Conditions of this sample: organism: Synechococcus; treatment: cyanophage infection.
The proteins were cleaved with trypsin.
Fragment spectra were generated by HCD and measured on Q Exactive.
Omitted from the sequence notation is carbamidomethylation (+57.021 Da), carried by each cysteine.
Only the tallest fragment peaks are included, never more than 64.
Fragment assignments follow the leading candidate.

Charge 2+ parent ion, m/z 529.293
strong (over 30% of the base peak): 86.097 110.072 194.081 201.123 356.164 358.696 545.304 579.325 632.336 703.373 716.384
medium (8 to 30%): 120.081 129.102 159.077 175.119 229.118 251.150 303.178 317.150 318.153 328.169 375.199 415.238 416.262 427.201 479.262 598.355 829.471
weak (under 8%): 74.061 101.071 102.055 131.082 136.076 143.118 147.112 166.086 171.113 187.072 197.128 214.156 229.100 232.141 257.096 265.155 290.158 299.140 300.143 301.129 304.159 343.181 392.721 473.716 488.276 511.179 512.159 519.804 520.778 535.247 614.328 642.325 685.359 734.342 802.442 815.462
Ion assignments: 175.119 [y1 +R]; 232.141 [y2 +G]; 303.178 [y3 +A]; 416.262 [y4 +L]; 579.325 [y5 +Y]; 716.384 [y6 +H]; 358.696 [y6^2+]; 829.471 [y7 +I]; 415.238 [y7^2+]; 229.118 [b2 +DL]; 479.262 [b4 +IH]; 642.325 [b5 +Y]; 201.123 [a2]; 614.328 [a5]; 520.778 [precursor-NH3^2+]; 251.150 [int(IH)]; 301.129 [int(HY)]; 86.097 [imm L/I]; 110.072 [imm H]; 136.076 [imm Y]
Interpretation: DLIHYLAGR
Conf.: 0.99
Calculated monoisotopic mass: 1056.5716 Da
Bond coverage: 7 of 8
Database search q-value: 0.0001
Neutral mass: 1056.571 Da
Residues the ladder does not order: D1-L2